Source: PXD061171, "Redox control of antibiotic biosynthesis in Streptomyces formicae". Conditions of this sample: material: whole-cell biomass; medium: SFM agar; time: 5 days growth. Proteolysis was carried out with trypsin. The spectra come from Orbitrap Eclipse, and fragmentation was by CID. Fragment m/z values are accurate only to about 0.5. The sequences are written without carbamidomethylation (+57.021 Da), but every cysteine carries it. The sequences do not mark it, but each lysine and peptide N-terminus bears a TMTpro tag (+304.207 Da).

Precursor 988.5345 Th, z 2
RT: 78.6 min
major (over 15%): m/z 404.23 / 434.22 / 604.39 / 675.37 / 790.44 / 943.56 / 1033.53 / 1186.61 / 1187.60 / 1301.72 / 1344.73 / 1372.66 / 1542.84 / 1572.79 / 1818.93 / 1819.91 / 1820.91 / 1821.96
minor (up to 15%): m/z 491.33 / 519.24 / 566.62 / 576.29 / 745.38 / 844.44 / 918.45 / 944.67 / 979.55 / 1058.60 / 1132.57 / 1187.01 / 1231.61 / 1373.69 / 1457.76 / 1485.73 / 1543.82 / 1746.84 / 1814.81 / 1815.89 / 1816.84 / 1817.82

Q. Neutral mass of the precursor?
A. First m/z − 1.00728, then × 2: 1975.054 Da.

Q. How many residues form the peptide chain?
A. 17 residues.

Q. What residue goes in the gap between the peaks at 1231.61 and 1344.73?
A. Observed 113.12, residue mass 113.08, matched to leucine or isoleucine (L/I).

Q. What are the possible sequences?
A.
  EGIADGADVVLIDTAGR - 99%

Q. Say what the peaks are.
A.
y4: 404.23
b1: 434.22
b2: 491.33
y5: 519.24
a3: 576.29
b3: 604.39
b4: 675.37
y7: 745.38
b5: 790.44
y8: 844.44
b7: 918.45
y9: 943.56
y9 13C: 944.67
p-H2O^2: 979.55
b8: 1033.53
y10: 1058.60
b9: 1132.57
y12: 1186.61
b10: 1231.61
y13: 1301.72
b11: 1344.73
y14: 1372.66
y14 13C: 1373.69
b12: 1457.76
y15: 1485.73
y16: 1542.84
y16 13C: 1543.82
b13: 1572.79